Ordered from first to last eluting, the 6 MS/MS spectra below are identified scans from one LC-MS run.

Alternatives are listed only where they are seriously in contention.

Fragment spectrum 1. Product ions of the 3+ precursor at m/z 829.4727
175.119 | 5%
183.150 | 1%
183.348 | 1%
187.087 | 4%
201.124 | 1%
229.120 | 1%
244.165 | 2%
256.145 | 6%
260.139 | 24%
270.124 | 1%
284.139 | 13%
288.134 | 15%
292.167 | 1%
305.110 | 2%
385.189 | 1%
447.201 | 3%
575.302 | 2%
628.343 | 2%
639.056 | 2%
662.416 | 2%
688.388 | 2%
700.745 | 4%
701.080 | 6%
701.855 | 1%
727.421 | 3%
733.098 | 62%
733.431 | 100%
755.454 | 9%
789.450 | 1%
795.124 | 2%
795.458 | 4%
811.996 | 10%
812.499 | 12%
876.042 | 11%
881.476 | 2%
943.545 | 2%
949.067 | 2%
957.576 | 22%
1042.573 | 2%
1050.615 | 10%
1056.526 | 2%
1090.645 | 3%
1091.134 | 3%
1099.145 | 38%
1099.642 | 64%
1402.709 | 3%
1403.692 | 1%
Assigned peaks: [(175.12, "y1"), (260.14, "a2"), (270.12, "b2-H2O"), (288.13, "b2"), (385.19, "b3"), (447.20, "PWY internal"), (575.30, "PWYK internal"), (662.42, "y11++"), (700.75, "y16+++"), (701.08, "y16+++ M+1"), (733.10, "y17+++"), (733.43, "y17+++ M+1"), (755.45, "y12++"), (795.12, "y18+++"), (795.46, "y18+++ M+1"), (812.00, "y13++"), (812.50, "y7"), (876.04, "y14++"), (949.07, "y15-NH3++"), (957.58, "y15++"), (1050.62, "y16++"), (1099.15, "y17++"), (1099.64, "y17++ M+1")]
Proposed peptide: TWPWYKLWQKVRPLLNVTR isolated at M+2 (confident, 99%)
Explained intensity: 86%
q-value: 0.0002
Species: Psylliodes chrysocephalus
Observed mass: 2485.396 Da (M+2 peak)

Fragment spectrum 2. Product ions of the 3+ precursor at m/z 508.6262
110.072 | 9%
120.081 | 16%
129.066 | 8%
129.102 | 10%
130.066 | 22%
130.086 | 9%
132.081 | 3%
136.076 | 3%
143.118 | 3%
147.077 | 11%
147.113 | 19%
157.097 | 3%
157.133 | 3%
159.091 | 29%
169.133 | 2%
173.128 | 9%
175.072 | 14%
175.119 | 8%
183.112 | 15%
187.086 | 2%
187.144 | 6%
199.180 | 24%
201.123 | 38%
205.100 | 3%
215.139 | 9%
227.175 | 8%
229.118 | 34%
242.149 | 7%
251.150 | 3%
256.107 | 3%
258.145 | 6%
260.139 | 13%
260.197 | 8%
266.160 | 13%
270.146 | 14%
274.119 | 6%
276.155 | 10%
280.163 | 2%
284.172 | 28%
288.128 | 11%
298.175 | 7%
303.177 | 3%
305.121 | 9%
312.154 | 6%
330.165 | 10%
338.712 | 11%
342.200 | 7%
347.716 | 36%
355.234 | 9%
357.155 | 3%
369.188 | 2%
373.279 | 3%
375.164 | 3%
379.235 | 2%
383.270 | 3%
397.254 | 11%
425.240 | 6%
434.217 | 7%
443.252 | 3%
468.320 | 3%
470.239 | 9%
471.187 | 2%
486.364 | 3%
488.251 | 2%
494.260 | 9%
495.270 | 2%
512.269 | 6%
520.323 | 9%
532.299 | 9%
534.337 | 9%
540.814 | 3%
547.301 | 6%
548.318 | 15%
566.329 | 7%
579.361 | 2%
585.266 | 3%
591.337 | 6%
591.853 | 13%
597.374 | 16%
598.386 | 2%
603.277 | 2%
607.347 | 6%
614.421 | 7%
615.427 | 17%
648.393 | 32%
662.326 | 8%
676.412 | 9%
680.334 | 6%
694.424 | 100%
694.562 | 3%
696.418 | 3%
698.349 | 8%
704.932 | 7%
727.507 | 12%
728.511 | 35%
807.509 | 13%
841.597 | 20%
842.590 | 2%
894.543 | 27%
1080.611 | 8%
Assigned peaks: [(110.07, "immonium H"), (129.10, "y1-H2O"), (130.09, "y1-NH3"), (147.11, "y1"), (159.09, "immonium W"), (187.14, "LT-CO internal"), (199.18, "LL-CO internal"), (201.12, "a2"), (215.14, "LT internal"), (227.18, "LL internal"), (229.12, "b2"), (251.15, "LH internal"), (256.11, "WS-H2O internal"), (266.16, "y2-H2O"), (274.12, "WS internal"), (280.16, "SLP-H2O internal"), (284.17, "y2"), (298.18, "SLP internal"), (312.15, "DLT-H2O internal"), (330.17, "DLT internal"), (338.71, "y6-H2O++"), (342.20, "b3"), (347.72, "y6++"), (357.16, "TWS-H2O internal"), (375.16, "TWS internal"), (397.25, "y3"), (425.24, "b4-H2O"), (443.25, "b4"), (488.25, "LTWS internal"), (532.30, "y9-NH3++"), (540.81, "y9++"), (548.32, "PSLLH internal"), (579.36, "y5-H2O"), (591.34, "y10++"), (597.37, "y5"), (676.41, "y6-H2O"), (694.42, "y6"), (698.35, "b6-H2O"), (807.51, "y7"), (894.54, "y8"), (1080.61, "y9")]
Proposed peptide: LDLTWSLPSLLHK isolated at M+1 (confident, 99%)
Explained intensity: 55%
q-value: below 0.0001
Species: Psylliodes chrysocephalus
Observed mass: 1522.857 Da (M+1 peak)

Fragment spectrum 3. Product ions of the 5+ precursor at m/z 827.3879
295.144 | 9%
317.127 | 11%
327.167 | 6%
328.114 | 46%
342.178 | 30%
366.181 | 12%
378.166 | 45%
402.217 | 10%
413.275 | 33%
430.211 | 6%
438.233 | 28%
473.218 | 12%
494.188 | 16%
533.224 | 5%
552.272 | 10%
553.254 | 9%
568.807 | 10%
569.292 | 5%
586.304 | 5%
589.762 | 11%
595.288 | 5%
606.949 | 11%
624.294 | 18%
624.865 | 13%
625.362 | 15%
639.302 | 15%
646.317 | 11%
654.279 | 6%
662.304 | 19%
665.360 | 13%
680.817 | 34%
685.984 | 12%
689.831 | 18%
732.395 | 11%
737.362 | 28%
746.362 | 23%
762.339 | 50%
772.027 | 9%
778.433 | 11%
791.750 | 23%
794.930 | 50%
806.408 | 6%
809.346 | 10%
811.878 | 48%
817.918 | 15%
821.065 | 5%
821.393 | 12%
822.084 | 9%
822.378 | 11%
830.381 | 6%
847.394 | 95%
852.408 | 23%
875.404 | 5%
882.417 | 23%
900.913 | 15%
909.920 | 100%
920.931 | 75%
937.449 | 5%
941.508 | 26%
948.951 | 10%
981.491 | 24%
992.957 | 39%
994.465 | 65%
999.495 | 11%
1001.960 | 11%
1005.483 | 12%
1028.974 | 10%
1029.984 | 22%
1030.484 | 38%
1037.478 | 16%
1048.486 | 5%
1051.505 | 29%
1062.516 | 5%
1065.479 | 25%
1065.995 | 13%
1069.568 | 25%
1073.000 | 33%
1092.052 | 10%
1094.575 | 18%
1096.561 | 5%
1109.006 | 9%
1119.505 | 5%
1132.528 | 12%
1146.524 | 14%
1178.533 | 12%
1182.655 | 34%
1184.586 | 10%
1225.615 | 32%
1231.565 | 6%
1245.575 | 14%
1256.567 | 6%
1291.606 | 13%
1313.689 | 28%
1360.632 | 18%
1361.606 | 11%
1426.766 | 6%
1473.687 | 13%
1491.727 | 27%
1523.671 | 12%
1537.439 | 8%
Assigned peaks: [(295.14, "FF internal"), (327.17, "PSAA internal"), (328.11, "PDD internal"), (366.18, "AFF internal"), (378.17, "VYD internal"), (438.23, "y4"), (533.22, "b9++"), (553.25, "y5"), (589.76, "b10++"), (606.95, "b16+++"), (624.29, "y6"), (639.30, "b17+++"), (646.32, "b11++"), (680.82, "y14++"), (689.83, "b12++"), (737.36, "b13-H2O++"), (746.36, "b13++"), (762.34, "y15++"), (772.03, "y23+++"), (811.88, "y16++"), (847.39, "y17++"), (852.41, "b15++"), (900.91, "b16-H2O++"), (909.92, "b16++"), (920.93, "y18++"), (937.45, "y9"), (992.96, "b18-H2O++"), (994.47, "y10"), (1001.96, "b18++"), (1028.97, "b19-NH3++"), (1029.98, "y20++"), (1030.48, "y20++ M+1"), (1037.48, "b19++"), (1051.51, "y11"), (1065.48, "y21++"), (1073.00, "b20++"), (1109.01, "y22++"), (1132.53, "b32+++"), (1146.52, "b21++"), (1178.53, "b10"), (1245.58, "y13"), (1291.61, "b11"), (1360.63, "y14"), (1361.61, "b12-NH3"), (1473.69, "b13-H2O"), (1491.73, "b13"), (1523.67, "y15")]
Proposed peptide: INMEDSHTHILSLPDDPSAAFFAVYDGHGGAEIADYAGK isolated at M+1 (confident, 99%)
Explained intensity: 62%
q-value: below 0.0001
Species: Psylliodes chrysocephalus
Observed mass: 4131.903 Da (M+1 peak)

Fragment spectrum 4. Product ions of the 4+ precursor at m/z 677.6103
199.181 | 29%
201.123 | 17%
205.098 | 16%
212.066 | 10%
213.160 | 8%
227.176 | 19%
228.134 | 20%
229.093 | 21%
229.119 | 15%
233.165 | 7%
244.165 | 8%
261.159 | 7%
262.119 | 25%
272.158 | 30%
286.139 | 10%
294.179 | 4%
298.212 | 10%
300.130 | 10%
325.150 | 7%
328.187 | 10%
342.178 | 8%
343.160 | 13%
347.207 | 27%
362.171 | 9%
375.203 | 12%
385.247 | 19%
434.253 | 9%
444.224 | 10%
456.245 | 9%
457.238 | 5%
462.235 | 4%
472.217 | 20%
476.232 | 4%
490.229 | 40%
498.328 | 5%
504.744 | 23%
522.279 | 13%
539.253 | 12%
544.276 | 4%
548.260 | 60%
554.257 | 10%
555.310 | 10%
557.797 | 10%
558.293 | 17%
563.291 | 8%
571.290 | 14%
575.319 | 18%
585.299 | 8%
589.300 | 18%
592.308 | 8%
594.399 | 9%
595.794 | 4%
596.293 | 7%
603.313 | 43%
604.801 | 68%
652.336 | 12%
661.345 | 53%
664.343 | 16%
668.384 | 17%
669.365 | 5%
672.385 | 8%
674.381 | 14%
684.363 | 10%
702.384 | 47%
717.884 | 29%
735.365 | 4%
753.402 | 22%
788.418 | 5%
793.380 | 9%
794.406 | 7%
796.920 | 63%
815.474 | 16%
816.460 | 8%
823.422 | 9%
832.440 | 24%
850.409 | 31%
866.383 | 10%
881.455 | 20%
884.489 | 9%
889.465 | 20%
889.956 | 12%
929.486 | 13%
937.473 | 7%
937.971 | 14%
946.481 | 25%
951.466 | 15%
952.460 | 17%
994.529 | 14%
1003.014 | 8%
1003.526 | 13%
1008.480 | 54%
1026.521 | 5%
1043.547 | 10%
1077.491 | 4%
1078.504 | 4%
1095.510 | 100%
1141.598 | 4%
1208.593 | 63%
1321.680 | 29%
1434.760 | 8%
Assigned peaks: [(199.18, "II-CO internal"), (201.12, "LS internal"), (205.10, "b2"), (213.16, "IV internal"), (227.18, "II internal"), (228.13, "IN internal"), (229.09, "NN internal"), (229.12, "ID internal"), (262.12, "b3"), (286.14, "GID internal"), (298.21, "AII internal"), (300.13, "NNA internal"), (328.19, "DIV internal"), (342.18, "INN internal"), (343.16, "GGID internal"), (347.21, "a4"), (375.20, "b4"), (385.25, "SAII internal"), (434.25, "y3"), (462.24, "a5"), (472.22, "b5-H2O"), (476.23, "y8++"), (490.23, "b5"), (504.74, "y9++"), (539.25, "y10-H2O++"), (548.26, "y10++"), (563.29, "y4"), (575.32, "a6"), (585.30, "b6-H2O"), (595.79, "y11-H2O++"), (596.29, "y11-NH3++"), (603.31, "b6"), (604.80, "y11++"), (652.34, "y12-H2O++"), (661.35, "y12++"), (664.34, "y5"), (702.38, "b7"), (717.88, "y13++"), (753.40, "y14++"), (793.38, "y6"), (796.92, "y15++"), (815.47, "b8"), (832.44, "y16++"), (850.41, "y7"), (889.47, "y17++"), (937.47, "y18-H2O++"), (937.97, "y18-NH3++"), (946.48, "y18++"), (951.47, "y8"), (1003.01, "y19++"), (1008.48, "y9"), (1026.52, "b10-NH3"), (1043.55, "b10"), (1077.49, "y10-H2O"), (1078.50, "y10-H2O M+1"), (1095.51, "y10"), (1208.59, "y11"), (1321.68, "y12"), (1434.76, "y13")]
Proposed peptide: FGGIDIVINNASAIILSGTGETEMKR isolated at M+1 (confident, 99%)
Explained intensity: 75%
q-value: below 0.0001
Species: Psylliodes chrysocephalus
Observed mass: 2706.412 Da (M+1 peak)

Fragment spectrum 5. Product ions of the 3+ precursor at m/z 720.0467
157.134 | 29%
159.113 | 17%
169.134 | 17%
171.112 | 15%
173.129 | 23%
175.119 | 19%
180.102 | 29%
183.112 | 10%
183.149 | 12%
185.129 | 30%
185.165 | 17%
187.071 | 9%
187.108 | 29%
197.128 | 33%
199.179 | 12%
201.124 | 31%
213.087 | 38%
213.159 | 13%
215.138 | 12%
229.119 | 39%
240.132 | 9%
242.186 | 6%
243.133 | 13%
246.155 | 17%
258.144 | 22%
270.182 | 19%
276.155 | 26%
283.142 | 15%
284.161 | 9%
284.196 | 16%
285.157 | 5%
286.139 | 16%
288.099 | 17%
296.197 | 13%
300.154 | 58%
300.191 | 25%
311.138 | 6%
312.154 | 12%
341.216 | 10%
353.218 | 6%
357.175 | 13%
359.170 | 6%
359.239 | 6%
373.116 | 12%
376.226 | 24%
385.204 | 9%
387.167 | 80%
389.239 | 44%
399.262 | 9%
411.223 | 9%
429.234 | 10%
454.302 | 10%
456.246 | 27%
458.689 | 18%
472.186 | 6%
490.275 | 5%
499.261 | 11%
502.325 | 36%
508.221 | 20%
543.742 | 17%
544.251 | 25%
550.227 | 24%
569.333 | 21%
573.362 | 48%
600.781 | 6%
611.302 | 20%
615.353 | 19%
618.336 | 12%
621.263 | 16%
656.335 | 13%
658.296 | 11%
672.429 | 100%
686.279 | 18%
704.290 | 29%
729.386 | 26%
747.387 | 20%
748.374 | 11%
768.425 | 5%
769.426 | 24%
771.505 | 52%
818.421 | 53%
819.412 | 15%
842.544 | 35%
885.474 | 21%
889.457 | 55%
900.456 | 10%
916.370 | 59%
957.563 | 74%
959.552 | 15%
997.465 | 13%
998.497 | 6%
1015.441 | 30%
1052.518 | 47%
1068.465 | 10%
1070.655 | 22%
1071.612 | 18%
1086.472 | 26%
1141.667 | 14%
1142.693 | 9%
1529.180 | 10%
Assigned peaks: [(173.13, "a2"), (183.11, "b2-H2O"), (201.12, "b2"), (258.14, "y2-H2O"), (270.18, "AVV internal"), (276.16, "y2"), (284.20, "VAL internal"), (286.14, "DVA internal"), (296.20, "b3-H2O"), (300.15, "ALD internal"), (312.15, "PDV internal"), (341.22, "AVVA internal"), (373.12, "DC(+57.02)P internal"), (389.24, "y3"), (411.22, "b4-H2O"), (429.23, "b4"), (472.19, "C(+57.02)PDV internal"), (502.33, "y4"), (573.36, "y5"), (611.30, "PDVALD internal"), (672.43, "y6"), (686.28, "b6-H2O"), (704.29, "b6"), (771.51, "y7"), (842.54, "y8"), (916.37, "b8"), (957.56, "y9"), (1015.44, "b9"), (1068.47, "b10-H2O"), (1070.66, "y10"), (1086.47, "b10"), (1141.67, "y11")]
Proposed peptide: VTLDDC(+57.02)PDVALDAVVAIIEK isolated at M+2 (confident, 99%)
Explained intensity: 42%
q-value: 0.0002
Species: Psylliodes chrysocephalus
Observed mass: 2157.118 Da (M+2 peak)

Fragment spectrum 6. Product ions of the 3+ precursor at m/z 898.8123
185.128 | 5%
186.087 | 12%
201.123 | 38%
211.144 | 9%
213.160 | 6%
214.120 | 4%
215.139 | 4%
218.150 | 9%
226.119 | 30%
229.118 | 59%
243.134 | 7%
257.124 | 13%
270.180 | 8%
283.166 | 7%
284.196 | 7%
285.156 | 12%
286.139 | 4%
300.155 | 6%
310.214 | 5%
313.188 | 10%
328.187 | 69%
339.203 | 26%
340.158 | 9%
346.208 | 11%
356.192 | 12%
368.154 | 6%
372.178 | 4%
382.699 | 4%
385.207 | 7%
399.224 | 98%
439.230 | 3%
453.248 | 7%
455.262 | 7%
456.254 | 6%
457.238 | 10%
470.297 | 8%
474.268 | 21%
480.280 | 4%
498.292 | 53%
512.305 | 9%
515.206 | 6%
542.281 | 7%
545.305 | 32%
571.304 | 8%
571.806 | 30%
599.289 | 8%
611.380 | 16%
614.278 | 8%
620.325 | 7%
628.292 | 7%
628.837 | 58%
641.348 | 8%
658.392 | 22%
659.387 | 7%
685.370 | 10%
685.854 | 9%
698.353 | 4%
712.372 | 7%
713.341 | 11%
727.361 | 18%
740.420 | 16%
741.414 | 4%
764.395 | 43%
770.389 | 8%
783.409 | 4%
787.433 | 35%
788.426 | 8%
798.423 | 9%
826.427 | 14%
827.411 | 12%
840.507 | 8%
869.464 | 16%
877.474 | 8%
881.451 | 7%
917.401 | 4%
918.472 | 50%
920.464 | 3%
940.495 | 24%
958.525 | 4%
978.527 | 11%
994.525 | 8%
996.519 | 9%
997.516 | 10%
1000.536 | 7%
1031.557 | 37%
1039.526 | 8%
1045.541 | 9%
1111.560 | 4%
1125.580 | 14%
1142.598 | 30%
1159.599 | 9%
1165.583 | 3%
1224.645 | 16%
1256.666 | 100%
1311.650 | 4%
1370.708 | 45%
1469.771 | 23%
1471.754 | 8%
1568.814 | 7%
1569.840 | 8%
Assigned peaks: [(185.13, "LA internal"), (186.09, "GQ internal"), (201.12, "a2"), (213.16, "LV internal"), (214.12, "VN internal"), (215.14, "LE-CO internal"), (218.15, "y2"), (226.12, "PQ internal"), (229.12, "b2"), (243.13, "LE internal"), (257.12, "QQ internal"), (270.18, "VAV internal"), (284.20, "LVA internal"), (285.16, "GQV internal"), (313.19, "VVN internal"), (328.19, "b3"), (339.20, "PQL internal"), (346.21, "y3"), (356.19, "AGQV internal"), (372.18, "LEE internal"), (399.22, "b4"), (439.23, "VNPQ internal"), (453.25, "NPQL internal"), (456.25, "y4-H2O"), (457.24, "y4-NH3"), (470.30, "a5"), (474.27, "y4"), (480.28, "b5-H2O"), (498.29, "b5"), (545.31, "y5"), (571.30, "y10-H2O++"), (571.81, "y10-H2O++ M+1"), (599.29, "PQLME internal"), (611.38, "b6"), (620.33, "y11-NH3++"), (628.84, "y11++"), (658.39, "y6"), (685.85, "y12++"), (712.37, "PQLMEL internal"), (740.42, "b7"), (787.43, "y7"), (869.46, "b8"), (877.47, "y16++"), (918.47, "y8"), (940.50, "b9"), (997.52, "b10"), (1031.56, "y9"), (1125.58, "b11"), (1142.60, "y10-NH3"), (1224.65, "b12"), (1256.67, "y11"), (1370.71, "y12"), (1469.77, "y13")]
Proposed peptide: DLVAVLEEAGQVVNPQLMELAQQAK isolated at M+1 (confident, 99%)
Explained intensity: 76%
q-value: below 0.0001
Species: Psylliodes chrysocephalus
Observed mass: 2693.415 Da (M+1 peak)

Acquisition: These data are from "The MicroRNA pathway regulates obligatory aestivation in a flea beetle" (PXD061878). The sample comes from Psylliodes chrysocephalus. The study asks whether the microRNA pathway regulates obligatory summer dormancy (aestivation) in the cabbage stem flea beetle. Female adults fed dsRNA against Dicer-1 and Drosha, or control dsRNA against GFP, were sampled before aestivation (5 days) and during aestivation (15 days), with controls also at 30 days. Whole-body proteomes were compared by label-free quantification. Proteins were proteolysed with trypsin. Instrument: Q Exactive (fragmentation by HCD).